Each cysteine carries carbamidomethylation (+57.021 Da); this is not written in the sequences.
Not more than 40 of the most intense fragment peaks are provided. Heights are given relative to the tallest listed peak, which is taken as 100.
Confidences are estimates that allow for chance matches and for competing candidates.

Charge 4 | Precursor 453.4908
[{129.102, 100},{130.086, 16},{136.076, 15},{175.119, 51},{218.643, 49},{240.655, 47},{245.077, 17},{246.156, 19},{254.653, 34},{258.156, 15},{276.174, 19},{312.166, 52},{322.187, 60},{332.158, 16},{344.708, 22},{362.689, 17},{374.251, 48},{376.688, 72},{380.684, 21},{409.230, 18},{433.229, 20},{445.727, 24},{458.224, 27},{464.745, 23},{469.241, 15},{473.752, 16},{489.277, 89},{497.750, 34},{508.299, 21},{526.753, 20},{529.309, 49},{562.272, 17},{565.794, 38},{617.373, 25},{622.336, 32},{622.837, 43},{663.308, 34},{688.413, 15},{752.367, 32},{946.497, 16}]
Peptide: TRLHDELEEAKDKAR (prob. 0.99)
PTMs: none
Error: +0.4 ppm
Explained intensity: 53%
Protein match: Eukaryotic translation initiation factor 4 gamma 3 (EIF4G3, O43432)
Protein positions: 872-886
Organism: Homo sapiens
Stretches of unproven order: T1-R2, L3-H4
What each peak is:
175.119 → y1+
245.077 → DE internal
246.156 → y2+
254.653 → b4++
258.156 → b2+
312.166 → b5++
344.708 → y6++
374.251 → y3+
376.688 → b6++
409.230 → y7++
433.229 → b7++
458.224 → EEAK internal
464.745 → y8-H2O++
473.752 → y8++
489.277 → y4+
497.750 → b8++
508.299 → b4+
562.272 → b9++
617.373 → y5+
688.413 → y6+
752.367 → b6+
946.497 → y8+

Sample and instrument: Source organism: Homo sapiens. Experimental condition: clinical group: histologically normal; time: fetal; material: ovary; extract: basic reversed-phase peptide fractionation; method: basic reversed-phase fractionation, LTQ Orbitrap Elite; fraction: 21. Digestion enzyme: trypsin. Fragmentation mode: HCD.